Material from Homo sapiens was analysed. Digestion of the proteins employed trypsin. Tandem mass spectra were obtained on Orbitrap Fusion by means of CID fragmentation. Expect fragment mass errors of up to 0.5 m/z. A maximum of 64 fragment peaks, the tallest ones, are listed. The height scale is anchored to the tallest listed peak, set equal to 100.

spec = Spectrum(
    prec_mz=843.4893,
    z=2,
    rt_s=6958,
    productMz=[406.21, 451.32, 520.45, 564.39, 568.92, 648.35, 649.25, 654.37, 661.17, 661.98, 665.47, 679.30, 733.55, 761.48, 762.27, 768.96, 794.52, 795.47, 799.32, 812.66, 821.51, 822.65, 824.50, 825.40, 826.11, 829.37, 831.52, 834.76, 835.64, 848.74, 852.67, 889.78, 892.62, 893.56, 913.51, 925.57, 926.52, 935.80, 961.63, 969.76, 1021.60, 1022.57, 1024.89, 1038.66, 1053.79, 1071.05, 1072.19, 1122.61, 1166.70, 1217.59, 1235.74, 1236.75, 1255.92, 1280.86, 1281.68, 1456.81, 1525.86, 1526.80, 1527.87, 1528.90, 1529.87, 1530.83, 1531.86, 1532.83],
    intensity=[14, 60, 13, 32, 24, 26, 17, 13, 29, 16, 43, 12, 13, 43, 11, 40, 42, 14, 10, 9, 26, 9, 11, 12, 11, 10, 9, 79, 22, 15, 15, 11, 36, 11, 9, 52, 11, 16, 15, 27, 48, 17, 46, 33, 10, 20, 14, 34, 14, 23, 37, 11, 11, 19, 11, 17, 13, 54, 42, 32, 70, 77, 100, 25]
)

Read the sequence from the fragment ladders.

The 2+ precursor ion, m/z 843.4893, has neutral mass 1684.964 Da.

Take water plus a proton (19.018) as the start and read the y series from the C-terminus:
y1 451.32: +432.30 = K(+304.21)
y2 564.39: +113.07 = L/I
y3 665.47: +101.08 = T
y4 794.52: +129.05 = E
y5 925.57: +131.05 = M
y6 1038.66: +113.09 = L/I
y7 1166.70: +128.04 = Q
y8 1280.86: +114.16 = N
Subtracting the last y ion from MH+: 405.11 = T with the terminal +304.21

b series, N-terminal residue first, counted from a proton (1.007):
b1 406.21: +405.20 = T with the terminal +304.21
b2 520.45: +114.24 = N
b3 648.35: +127.90 = Q
b4 761.48: +113.13 = L/I
b5 892.62: +131.14 = M
b6 1021.60: +128.98 = E
b7 1122.61: +101.01 = T
b8 1235.74: +113.13 = L/I
From: last b ion; to: whole peptide (MH+ - H2O); difference: 432.22 = K(+304.21)

Peptide: [+304.2071]-TNQLMETLK[+304.2071] | calculated mass: 1684.968 Da. The mass differences alone cannot distinguish L from I.

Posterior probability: 99%
Identified fragments: 406.21 is b1 | 451.32 is y1 | 520.45 is b2 | 564.39 is y2 | 648.35 is b3 | 665.47 is y3 | 761.48 is b4 | 794.52 is y4 | 795.47 is y4 isotope | 834.76 is precursor-H2O^2 | 892.62 is b5 | 893.56 is b5 isotope | 925.57 is y5 | 926.52 is y5 isotope | 1021.60 is b6 | 1022.57 is b6 isotope | 1038.66 is y6 | 1122.61 is b7 | 1166.70 is y7 | 1217.59 is b8-H2O | 1235.74 is b8 | 1236.75 is b8 isotope | 1280.86 is y8 | 1281.68 is y8 isotope